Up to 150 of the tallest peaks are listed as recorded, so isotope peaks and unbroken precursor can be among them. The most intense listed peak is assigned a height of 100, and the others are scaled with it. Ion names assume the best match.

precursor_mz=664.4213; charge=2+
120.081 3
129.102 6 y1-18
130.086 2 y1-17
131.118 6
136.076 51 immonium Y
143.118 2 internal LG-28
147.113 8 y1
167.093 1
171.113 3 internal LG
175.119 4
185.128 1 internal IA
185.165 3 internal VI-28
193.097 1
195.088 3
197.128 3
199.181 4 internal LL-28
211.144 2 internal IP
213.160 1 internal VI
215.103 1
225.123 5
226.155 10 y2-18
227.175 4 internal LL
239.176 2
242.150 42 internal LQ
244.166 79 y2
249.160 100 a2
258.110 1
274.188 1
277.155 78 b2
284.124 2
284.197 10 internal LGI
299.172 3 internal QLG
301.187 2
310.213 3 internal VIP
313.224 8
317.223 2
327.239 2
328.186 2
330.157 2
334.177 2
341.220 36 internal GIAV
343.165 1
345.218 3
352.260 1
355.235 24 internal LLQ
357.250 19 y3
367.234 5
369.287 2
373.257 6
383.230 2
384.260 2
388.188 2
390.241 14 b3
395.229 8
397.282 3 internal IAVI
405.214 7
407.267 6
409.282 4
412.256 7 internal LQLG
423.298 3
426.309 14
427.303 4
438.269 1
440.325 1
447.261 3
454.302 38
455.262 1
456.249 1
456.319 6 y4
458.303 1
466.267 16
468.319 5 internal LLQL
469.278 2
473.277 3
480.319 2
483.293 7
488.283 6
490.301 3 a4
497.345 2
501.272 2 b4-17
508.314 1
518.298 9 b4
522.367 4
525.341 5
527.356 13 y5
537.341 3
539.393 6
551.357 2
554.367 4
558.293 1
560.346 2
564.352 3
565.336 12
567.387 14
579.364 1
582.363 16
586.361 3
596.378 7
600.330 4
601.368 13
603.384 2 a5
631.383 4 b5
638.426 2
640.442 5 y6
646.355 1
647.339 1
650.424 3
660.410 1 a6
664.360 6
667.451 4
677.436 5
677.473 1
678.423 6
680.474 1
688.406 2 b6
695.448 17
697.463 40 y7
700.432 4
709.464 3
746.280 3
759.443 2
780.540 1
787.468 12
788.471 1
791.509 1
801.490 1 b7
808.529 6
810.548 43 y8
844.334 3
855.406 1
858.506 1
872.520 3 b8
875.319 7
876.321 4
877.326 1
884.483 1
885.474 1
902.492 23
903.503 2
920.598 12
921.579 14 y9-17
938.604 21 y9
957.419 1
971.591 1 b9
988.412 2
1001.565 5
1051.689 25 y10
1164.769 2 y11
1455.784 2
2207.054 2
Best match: YLLQLGIAVIPK (very high)
Modifications: none | Formula: C65H110N14O15 | Monoisotopic mass: 1326.8275 Da | Bonds covered: 11 of 11 | Protein match: NADP-dependent oxidoreductase domain-containing protein (g.36223, A0A1B6FRX0) | Residues: 263-274 | Residues the ladder does not order: none

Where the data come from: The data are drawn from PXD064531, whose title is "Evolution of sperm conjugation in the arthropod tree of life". Experimental condition: organism: Cuerna striata; material: spermatostyles (pooled from several males); extract: SDS-PAGE gel slice, in-gel tryptic digest; fraction: gel slice 4. Proteolysis was carried out with trypsin. The instrument in this experiment was Orbitrap Fusion Lumos.